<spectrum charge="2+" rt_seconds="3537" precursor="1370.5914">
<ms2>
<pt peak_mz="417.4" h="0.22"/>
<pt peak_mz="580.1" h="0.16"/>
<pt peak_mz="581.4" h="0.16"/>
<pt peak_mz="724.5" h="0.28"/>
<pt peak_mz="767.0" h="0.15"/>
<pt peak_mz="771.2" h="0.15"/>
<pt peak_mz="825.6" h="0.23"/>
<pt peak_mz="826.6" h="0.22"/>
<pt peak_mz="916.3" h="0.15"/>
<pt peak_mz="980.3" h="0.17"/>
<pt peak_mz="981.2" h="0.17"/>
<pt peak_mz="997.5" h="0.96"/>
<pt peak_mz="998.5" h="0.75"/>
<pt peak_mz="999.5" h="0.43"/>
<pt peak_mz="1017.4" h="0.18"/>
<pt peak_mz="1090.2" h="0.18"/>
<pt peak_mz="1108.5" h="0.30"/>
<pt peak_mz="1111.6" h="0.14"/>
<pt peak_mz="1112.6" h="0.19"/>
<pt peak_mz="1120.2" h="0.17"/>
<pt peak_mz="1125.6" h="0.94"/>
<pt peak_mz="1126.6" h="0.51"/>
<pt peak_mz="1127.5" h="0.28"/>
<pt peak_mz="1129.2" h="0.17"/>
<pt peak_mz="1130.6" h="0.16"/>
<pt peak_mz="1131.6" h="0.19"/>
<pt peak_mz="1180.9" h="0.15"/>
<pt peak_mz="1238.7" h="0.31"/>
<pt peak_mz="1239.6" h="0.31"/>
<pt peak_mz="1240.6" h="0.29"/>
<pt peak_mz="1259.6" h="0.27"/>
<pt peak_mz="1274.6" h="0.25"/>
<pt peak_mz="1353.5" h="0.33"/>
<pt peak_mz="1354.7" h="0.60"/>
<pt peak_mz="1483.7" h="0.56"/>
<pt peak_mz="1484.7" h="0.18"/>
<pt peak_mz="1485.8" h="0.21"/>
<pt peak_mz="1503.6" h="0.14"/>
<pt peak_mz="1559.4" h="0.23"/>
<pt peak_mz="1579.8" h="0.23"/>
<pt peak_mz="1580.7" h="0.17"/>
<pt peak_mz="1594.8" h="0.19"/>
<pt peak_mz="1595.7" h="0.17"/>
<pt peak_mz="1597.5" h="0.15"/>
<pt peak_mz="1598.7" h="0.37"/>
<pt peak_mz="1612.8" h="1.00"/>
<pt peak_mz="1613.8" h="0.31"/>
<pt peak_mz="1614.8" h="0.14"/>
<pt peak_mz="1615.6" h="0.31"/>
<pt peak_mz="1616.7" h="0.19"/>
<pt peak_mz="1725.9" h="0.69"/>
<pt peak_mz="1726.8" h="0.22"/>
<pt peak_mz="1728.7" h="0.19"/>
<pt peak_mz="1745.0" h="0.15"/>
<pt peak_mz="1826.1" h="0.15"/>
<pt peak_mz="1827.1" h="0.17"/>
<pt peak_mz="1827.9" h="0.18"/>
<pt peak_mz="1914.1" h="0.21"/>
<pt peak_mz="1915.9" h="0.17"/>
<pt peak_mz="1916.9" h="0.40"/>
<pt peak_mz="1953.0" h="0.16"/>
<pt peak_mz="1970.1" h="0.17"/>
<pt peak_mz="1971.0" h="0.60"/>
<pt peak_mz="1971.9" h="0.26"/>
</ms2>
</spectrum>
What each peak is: 417.4 [y3], 724.5 [y6], 825.6 [y7], 997.5 [y9], 1125.6 [y10], 1238.7 [y11], 1353.5 [y12], 1826.1 [y16], 1970.1 [y18], 771.2 [b6], 1615.6 [b14], 1915.9 [b17], 1594.8 [y14-NH3], 1953.0 [y18-NH3], 1111.6 [b10-H2O], 1725.9 [b15-H2O], 998.5 [y9 iso1], 1126.6 [y10 iso1], 1595.7 [y14-NH3 iso1], 1616.7 [b14 iso1], 1827.1 [y16 iso1]
Possible sequences: {"AYEEDYGSTLEEDIQGDTSGYLER": 0.90}
Monoisotopic mass: 2739.1671 Da
Intensity explained: 39%
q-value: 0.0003
Taxon: Mus musculus
Precursor neutral mass: 2739.168 Da
Order not fixed by the main ion series: A1-Y6, G7-S8, T9-E12, G16-D17, S19-Y21, L22-R24

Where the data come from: Organism of origin: Mus musculus. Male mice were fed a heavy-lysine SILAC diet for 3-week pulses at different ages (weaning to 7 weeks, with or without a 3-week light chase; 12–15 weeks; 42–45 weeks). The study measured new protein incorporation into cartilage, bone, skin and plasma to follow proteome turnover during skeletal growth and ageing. Peptides were produced with trypsin as the protease. Frag. method: CID. The fragment scans are low resolution (about ±0.5 m/z).